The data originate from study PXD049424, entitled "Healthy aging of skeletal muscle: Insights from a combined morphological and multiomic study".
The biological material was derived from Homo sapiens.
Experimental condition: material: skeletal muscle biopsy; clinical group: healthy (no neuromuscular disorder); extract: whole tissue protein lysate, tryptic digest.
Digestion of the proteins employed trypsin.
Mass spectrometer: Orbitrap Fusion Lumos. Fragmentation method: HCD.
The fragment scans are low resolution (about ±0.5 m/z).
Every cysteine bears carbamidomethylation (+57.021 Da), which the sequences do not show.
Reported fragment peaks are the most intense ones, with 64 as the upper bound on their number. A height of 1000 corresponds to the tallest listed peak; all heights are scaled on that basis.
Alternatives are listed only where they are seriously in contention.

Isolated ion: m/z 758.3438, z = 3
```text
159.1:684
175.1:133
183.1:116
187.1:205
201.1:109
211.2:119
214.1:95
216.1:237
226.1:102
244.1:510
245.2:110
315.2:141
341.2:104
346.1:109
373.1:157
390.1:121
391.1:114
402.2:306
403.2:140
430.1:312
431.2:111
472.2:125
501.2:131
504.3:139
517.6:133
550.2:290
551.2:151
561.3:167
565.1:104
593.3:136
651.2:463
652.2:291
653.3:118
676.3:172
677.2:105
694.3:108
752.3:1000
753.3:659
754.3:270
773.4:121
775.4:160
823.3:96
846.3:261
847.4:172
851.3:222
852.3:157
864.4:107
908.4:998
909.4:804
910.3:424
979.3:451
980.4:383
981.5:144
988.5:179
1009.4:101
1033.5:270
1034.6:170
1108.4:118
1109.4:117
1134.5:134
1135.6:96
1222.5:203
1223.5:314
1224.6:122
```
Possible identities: {"DAGWYTVSAVN(deam)EAGVTTCNTR": "favoured", "DAGWYTVSAVNEAGVTTCN(deam)TR": "outside chance"}
From protein: Myotilin (MYOT, Q9UBF9); Species: Homo sapiens
Labelled peaks under the best match: [(175.1, "y1"), (390.1, "y3"), (550.2, "y4"), (651.2, "y5"), (752.3, "y6"), (851.3, "y7"), (908.4, "y8"), (979.3, "y9"), (1108.4, "y10"), (1223.5, "y11"), (187.1, "b2"), (244.1, "b3"), (430.1, "b4"), (593.3, "b5"), (694.3, "b6"), (373.1, "y3-NH3"), (226.1, "b3-H2O"), (676.3, "b6-H2O"), (775.4, "b7-H2O"), (216.1, "a3"), (159.1, "immonium W"), (431.2, "b4 13C"), (852.3, "y7 13C"), (1224.6, "y11 13C")]